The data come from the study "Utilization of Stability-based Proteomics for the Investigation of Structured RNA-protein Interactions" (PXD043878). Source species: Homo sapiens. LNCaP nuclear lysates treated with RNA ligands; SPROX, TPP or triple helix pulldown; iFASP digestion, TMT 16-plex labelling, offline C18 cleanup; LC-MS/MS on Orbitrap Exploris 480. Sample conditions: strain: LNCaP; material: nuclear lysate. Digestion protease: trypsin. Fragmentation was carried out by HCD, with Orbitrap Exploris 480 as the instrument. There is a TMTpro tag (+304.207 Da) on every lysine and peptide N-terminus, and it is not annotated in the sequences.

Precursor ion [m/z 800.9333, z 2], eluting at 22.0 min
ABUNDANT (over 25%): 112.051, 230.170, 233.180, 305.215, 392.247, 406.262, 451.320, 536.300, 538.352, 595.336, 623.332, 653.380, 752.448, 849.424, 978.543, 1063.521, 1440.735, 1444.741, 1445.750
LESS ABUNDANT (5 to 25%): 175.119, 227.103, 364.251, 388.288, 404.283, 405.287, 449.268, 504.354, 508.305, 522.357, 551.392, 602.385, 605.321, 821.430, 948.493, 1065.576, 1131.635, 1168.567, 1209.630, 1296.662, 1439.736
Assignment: SGSSPEVDSK
Confidence: 99%
Modified residues: only the fixed ones
Elemental formula: C55[13C]14H115N13[15N]4O25
Intensity explained: 61%
Cleavages seen: 8 of 9
Protein match: Serine/arginine repetitive matrix protein 2 (SRRM2, Q9UQ35)
Location: 1579-1588
Annotation: 227.103 internal PE, 305.215 cleaved tag, 364.251 a1, 392.247 b1, 449.268 b2, 451.320 y1, 508.305 a3, 536.300 b3, 538.352 y2, 595.336 a4, 605.321 y9++, 623.332 b4, 653.380 y3, 752.448 y4, 821.430 a6, 849.424 b6, 948.493 b7, 978.543 y6, 1063.521 b8, 1065.576 y7, 1209.630 y9